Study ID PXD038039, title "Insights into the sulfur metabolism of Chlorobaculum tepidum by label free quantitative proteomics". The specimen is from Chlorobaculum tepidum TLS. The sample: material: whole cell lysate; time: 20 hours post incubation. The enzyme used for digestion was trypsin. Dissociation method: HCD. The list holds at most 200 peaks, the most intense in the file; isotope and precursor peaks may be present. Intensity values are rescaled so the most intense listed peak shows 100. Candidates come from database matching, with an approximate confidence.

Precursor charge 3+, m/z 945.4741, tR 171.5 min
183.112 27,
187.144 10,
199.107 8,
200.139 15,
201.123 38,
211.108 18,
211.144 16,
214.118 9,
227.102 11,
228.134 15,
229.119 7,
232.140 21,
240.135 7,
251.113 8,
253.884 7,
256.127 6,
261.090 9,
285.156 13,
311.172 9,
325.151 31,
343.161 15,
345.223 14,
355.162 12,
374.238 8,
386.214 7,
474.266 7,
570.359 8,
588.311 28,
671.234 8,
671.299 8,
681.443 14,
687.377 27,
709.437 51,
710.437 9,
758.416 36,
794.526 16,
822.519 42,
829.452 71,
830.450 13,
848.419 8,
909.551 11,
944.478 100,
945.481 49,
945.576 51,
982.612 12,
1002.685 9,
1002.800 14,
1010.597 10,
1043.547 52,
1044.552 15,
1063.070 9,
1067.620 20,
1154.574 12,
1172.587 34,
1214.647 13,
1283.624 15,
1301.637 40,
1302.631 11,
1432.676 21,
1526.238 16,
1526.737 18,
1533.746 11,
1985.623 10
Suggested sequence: ATGRPLIISTGM[Oxidation]STMEEVDAAVNELGR, 98%
Molecular formula: C117H200N34O43S2 | Calculated mass: 2833.3950 Da | Cleavages seen: 18 of 26 | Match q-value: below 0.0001 | Protein match: Sialic acid synthase (CT0825, Q8KE65) | Protein positions: 136-162 | Organism: Chlorobaculum tepidum | Neutral mass: 2833.400 Da | Order taken from the database: A1-R4, P5-I7, S13-T14, V18-D19, G26-R27
Ions assigned: 183.112: IS-H2O internal; 201.123: IS internal; 211.108: EV-H2O internal; 211.144: PL internal; 214.118: VN internal; 229.119: EV internal; 232.140: y2; 261.090: ME internal; 285.156: AVN internal; 325.151: VNE-H2O internal; 343.161: VNE internal; 345.223: y3; 386.214: b4; 474.266: y4; 588.311: y5; 681.443: a7; 687.377: y6; 709.437: b7; 710.437: b7 M+1; 758.416: y7; 794.526: a8; 822.519: b8; 829.452: y8; 830.450: y8 M+1; 909.551: b9; 1010.597: b10; 1043.547: y10; 1044.552: y10 M+1; 1067.620: b11; 1154.574: y11-H2O; 1172.587: y11; 1214.647: b12; 1283.624: y12-H2O; 1301.637: y12; 1302.631: y12 M+1; 1432.676: y13